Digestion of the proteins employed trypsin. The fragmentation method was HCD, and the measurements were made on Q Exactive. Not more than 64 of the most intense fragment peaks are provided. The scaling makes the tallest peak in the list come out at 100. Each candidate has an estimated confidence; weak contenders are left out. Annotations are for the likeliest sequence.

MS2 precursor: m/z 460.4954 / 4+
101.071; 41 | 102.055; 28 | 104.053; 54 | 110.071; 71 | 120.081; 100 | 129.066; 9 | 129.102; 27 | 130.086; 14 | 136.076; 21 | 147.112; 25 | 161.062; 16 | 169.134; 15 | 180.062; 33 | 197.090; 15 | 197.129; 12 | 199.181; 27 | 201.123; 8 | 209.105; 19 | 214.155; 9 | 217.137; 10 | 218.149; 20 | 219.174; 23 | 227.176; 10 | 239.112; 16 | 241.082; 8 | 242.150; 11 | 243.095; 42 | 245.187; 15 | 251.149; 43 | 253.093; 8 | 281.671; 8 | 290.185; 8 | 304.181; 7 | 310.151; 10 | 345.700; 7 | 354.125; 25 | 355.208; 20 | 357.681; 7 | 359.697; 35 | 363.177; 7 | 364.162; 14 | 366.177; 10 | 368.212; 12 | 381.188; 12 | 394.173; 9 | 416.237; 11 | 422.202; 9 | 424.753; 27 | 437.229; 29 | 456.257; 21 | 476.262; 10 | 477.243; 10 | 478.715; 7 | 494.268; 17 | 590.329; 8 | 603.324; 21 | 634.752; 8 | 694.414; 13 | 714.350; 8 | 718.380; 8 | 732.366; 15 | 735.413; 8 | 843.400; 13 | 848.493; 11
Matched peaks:
y1 147.112
y2 218.149
y3 355.208
y4 456.257
y5 603.324
y6 732.366
b3 381.188
b4 494.268
b5^2 304.181
b6 735.413
b6^2 368.212
b7 848.493
b7^2 424.753
y1-H2O 129.102
y1-NH3 130.086
y2-NH3 201.123
y6-H2O 714.350
y6-H2O^2 357.681
y7-NH3 843.400
y7-NH3^2 422.202
b3-H2O 363.177
b3-NH3 364.162
b4-H2O 476.262
b4-NH3 477.243
b5-NH3 590.329
b6-NH3 718.380
b6-NH3^2 359.697
b7-NH3^2 416.237
LL-CO internal 199.181
HA internal 209.105
LQ-CO internal 214.155
LL internal 227.176
TH internal 239.112
LQ internal 242.150
HL internal 251.149
DH internal 253.093
THA internal 310.151
DHL internal 366.177
Q immonium 101.071
E immonium 102.055
M immonium 104.053
H immonium 110.071
F immonium 120.081
Call: KDHLLQLMQEFTHAK [secure, 99%]
Modifications: none
Elemental formula: C82H131N23O23S
Matched intensity: 72%
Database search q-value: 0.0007
Measured neutral mass: 1837.952 Da
Specificity: one end was not made by the enzyme